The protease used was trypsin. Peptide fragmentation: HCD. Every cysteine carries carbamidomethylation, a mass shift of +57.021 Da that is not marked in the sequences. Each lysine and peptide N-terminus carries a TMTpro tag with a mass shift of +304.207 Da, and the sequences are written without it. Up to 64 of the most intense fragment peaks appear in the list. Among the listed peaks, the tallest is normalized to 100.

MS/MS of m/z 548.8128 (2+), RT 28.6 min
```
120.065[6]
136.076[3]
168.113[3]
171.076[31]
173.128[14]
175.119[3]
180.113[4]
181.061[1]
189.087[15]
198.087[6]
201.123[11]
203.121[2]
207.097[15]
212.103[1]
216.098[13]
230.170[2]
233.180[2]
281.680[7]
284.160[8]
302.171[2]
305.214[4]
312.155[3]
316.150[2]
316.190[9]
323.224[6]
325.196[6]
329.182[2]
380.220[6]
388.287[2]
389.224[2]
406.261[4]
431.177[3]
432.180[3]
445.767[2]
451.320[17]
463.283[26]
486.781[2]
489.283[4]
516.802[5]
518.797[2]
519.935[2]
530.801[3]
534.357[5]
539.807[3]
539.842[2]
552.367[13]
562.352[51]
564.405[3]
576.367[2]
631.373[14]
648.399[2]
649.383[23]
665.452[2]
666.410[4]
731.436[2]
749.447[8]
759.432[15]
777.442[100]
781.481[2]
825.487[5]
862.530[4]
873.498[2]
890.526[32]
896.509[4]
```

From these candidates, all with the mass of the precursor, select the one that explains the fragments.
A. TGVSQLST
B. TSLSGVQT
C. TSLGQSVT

TGVSQLST, listed as A. A count of matched b and y ions gives 8 for A, 2 for B and 2 for C.

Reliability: secure
Ion assignments:
120.065 y1
207.097 y2
406.261 b1
463.283 b2
562.352 b3
649.383 b4
777.442 b5
890.526 b6
189.087 y2-18
302.171 y3-18
631.373 b4-18
759.432 b5-18
873.498 b6-17
534.357 a3
749.447 a5
862.530 a6
539.807 precursor-18(2+)
173.128 int(LS-28)
198.087 int(SQ-18)
201.123 int(LS)
216.098 int(SQ)
329.182 int(SQL)
305.214 cleaved tag